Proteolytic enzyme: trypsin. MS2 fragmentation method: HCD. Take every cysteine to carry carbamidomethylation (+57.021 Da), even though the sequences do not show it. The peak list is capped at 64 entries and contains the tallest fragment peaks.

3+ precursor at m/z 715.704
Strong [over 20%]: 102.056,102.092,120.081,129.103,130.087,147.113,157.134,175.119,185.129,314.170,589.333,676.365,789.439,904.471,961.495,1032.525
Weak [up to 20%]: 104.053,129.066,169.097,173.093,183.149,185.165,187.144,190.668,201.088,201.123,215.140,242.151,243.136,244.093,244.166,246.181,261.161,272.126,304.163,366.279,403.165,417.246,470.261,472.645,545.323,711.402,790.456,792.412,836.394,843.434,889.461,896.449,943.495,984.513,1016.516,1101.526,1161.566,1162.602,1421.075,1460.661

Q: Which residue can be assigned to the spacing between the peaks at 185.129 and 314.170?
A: With a residue mass of 129.043, glutamate (E) matches the gap of 129.041.

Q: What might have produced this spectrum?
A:
* ALELQGVMAAEAGDLSTALER | 99%

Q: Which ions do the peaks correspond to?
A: 175.119 is y1, 304.163 is y2, 417.246 is y3, 589.333 is y5, 676.365 is y6, 789.439 is y7, 904.471 is y8, 961.495 is y9, 1032.525 is y10, 1161.566 is y11, 185.129 is b2, 314.170 is b3, 711.402 is b7, 984.513 is b10, 943.495 is y9-H2O, 896.449 is b9-NH3, 157.134 is a2, 129.066 is internal AG, 173.093 is internal TA, 201.088 is internal AE, 201.123 is internal LS, 215.140 is internal LE-CO, 242.151 is internal LQ, 243.136 is internal LE, 244.093 is internal AGD, 272.126 is internal AAE, 403.165 is internal MAAE, 102.056 is imm(E), 104.053 is imm(M)

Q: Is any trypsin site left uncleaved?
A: No site was missed.